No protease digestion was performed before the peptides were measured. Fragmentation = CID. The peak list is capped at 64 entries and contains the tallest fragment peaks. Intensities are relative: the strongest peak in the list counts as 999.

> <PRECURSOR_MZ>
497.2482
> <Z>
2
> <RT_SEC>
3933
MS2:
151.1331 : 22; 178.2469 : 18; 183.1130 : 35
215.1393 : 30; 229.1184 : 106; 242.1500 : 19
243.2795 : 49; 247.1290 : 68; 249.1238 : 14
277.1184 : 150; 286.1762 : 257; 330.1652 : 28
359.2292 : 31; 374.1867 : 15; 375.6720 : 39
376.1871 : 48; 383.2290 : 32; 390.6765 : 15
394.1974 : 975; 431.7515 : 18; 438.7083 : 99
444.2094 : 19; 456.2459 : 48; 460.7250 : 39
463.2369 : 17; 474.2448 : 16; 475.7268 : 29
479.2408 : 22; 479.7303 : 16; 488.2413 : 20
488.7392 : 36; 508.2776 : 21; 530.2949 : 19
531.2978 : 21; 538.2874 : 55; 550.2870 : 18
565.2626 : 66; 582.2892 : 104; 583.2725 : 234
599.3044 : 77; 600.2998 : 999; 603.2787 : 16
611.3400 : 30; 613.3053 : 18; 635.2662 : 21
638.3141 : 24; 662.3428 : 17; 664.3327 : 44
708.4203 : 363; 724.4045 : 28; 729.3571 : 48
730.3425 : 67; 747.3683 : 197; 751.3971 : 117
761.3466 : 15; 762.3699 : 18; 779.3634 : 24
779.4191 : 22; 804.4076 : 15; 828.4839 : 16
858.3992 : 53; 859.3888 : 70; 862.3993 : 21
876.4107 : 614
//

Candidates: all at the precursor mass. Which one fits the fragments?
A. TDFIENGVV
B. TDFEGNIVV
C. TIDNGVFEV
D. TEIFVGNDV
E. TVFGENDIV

C (TIDNGVFEV).

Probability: 99%
Peaks accounted for: b2 (215.1393); y2-H2O (229.1184); y2 (247.1290); internal-FE-CO (249.1238); internal-FE (277.1184); b3 (330.1652); y3-H2O (376.1871); y3 (394.1974); b4 (444.2094); prec-H2O 2+ (488.2413); prec-NH3 2+ (488.7392); y5 (550.2870); b6-H2O (582.2892); b6-NH3 (583.2725); b6 (600.2998); y6 (664.3327); b7-H2O (729.3571); b7-NH3 (730.3425); b7 (747.3683); y7-H2O (761.3466); y7 (779.3634); b8-H2O (858.3992); b8-NH3 (859.3888); b8 (876.4107)